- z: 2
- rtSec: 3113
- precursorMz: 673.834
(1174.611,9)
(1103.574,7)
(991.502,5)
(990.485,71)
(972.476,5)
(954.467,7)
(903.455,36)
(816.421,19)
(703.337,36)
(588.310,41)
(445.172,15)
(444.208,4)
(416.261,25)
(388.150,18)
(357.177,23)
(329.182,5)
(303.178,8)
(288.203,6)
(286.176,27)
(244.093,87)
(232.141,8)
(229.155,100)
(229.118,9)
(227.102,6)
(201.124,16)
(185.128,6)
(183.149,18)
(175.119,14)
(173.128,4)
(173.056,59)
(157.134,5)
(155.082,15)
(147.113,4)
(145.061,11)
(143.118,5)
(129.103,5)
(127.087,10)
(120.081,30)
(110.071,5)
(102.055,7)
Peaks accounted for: [(102.055, "imm(E)"), (145.061, "a1"), (157.134, "internal AL-CO"), (173.056, "b1"), (173.128, "internal LS-CO"), (175.119, "y1"), (185.128, "internal AL"), (201.124, "internal LS"), (229.118, "internal LD"), (232.141, "y2"), (244.093, "b2"), (303.178, "y3"), (329.182, "a3"), (357.177, "b3"), (416.261, "y4"), (444.208, "b4"), (588.310, "y6"), (703.337, "y7"), (816.421, "y8"), (903.455, "y9"), (972.476, "y10-H2O"), (990.485, "y10"), (1103.574, "y11"), (1174.611, "y12")]
Proposed peptides:
#1 [Carbamyl]-EALSSLDGDLAGR (99%)
Modified residues: carbamylation on the N-terminus
Chemical formula: C54H91N17O23
Calculated monoisotopic mass: 1345.6474 Da
Cleavages seen: 11 of 12
From protein: Creatine kinase B-type (CKB, P12277)
Stretches of unproven order: G8-D9

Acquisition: Species sampled: Homo sapiens. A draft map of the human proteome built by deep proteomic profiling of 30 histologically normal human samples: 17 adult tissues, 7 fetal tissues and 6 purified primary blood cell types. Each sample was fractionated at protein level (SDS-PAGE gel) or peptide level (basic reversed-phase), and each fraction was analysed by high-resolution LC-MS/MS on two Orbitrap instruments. Recorded for this sample: clinical group: histologically normal; time: adult; material: lung; extract: basic reversed-phase peptide fractionation; method: basic reversed-phase fractionation, LTQ Orbitrap Velos; fraction: 20. Fragmented using HCD.